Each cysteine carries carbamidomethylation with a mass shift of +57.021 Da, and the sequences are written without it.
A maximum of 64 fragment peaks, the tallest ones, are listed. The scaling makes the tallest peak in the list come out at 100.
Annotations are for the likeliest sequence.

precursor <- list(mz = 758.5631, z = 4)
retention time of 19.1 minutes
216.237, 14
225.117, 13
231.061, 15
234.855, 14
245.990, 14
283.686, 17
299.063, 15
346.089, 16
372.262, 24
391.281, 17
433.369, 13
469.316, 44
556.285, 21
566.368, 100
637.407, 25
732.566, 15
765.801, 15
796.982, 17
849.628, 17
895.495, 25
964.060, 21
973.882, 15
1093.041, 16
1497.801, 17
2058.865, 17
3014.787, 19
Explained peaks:
y3 372.262
y4 469.316
y5 566.368
y5 2+ 283.686
y6 637.407
y8 895.495
y10 2+ 556.285
DD internal 231.061
DDD internal 346.089
What it could be: {"AAPAKESSDDDDDDDDEESEEEAPPPKK": "toss-up"}

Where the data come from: Organism(s): Sparus aurata. Sample details: material: skin mucus; treatment: hypoxia. The protease here was trypsin. The instrument was Q Exactive.